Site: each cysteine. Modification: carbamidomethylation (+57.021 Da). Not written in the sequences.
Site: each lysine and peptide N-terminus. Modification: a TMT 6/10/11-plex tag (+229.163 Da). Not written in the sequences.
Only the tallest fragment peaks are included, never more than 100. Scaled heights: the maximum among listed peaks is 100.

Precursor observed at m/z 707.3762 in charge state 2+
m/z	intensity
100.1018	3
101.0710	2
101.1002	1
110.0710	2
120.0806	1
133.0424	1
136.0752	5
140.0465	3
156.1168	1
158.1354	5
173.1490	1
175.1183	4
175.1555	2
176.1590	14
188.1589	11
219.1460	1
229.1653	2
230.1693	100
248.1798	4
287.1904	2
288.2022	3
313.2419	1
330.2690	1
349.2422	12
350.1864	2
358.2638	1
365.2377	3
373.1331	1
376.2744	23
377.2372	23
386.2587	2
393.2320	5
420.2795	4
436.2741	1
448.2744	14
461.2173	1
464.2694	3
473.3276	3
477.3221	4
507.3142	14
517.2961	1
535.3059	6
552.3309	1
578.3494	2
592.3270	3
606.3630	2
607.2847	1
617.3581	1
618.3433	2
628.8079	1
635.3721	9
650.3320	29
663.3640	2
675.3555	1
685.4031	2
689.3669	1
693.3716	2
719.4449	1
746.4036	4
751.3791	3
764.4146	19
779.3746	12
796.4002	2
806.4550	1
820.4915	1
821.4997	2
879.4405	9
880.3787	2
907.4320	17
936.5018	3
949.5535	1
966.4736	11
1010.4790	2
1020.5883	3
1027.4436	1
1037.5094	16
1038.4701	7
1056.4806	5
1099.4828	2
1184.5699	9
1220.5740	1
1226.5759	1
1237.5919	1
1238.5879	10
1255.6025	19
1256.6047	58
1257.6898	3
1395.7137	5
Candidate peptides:
1. FASDEQMK 0.99
Calculated mass: 1412.7375 Da; Matched intensity: 58%; Bonds covered: 7 of 7; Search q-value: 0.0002; Organism: Nematostella vectensis
Identified fragments:
376.2744: y1
507.3142: y2
635.3721: y3
764.4146: y4
879.4405: y5
966.4736: y6
1037.5094: y7
377.2372: b1
448.2744: b2
535.3059: b3
650.3320: b4
779.3746: b5
907.4320: b6
1038.4701: b7
358.2638: y1-H2O
617.3581: y3-H2O
618.3433: y3-NH3
746.4036: y4-H2O
517.2961: b3-H2O
349.2422: a1
420.2795: a2
751.3791: a5
1010.4790: a7
373.1331: int(DEQ)
101.0710: immonium Q
120.0806: immonium F
230.1693: intact tag

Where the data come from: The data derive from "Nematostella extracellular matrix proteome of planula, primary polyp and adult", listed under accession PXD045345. The sample was obtained from Nematostella vectensis. Sample details: material: decellularized mesoglea (extracellular matrix). The sample was digested using trypsin. Measured on Q Exactive.